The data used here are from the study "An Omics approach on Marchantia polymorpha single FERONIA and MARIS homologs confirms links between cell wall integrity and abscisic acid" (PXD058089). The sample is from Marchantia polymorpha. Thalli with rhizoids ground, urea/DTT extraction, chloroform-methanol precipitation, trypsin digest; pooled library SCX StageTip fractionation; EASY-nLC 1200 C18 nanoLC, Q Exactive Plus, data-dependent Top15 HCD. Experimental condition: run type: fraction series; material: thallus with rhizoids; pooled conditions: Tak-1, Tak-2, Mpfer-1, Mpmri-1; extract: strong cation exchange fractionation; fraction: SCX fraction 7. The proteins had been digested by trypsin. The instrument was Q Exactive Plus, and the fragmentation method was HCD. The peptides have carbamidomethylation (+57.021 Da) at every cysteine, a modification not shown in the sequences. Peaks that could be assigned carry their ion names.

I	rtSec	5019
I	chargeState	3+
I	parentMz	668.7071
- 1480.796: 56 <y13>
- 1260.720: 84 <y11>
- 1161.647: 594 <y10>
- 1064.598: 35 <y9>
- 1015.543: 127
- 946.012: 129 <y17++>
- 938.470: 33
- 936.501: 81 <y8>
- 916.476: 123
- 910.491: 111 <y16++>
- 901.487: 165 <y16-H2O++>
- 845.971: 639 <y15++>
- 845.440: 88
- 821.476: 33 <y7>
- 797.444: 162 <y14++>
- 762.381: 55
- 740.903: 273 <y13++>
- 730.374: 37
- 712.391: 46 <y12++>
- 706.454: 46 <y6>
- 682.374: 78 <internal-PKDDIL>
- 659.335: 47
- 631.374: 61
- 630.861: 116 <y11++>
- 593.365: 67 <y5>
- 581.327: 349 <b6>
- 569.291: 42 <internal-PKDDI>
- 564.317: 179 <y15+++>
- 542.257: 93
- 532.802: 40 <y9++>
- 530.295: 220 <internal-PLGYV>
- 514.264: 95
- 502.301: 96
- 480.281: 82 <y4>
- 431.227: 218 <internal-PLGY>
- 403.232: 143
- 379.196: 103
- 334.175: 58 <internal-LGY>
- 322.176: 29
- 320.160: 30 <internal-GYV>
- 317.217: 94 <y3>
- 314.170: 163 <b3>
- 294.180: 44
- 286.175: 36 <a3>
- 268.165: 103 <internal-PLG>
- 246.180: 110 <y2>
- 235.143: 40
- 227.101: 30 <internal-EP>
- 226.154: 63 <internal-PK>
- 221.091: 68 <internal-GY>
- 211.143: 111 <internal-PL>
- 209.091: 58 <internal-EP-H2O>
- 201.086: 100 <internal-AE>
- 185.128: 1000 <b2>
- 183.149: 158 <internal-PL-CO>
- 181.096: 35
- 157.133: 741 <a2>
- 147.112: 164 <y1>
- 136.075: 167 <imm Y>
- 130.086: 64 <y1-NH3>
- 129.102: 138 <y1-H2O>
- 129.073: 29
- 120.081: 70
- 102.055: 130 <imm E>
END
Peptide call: LAEPLGYVPKDDILYAVK
Conf.: 0.99
Mods: none; Chemical formula: C95H150N20O27; Theoretical neutral mass: 2003.0979 Da; Precursor error: +0.8 ppm; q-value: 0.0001; Neutral mass: 2003.099 Da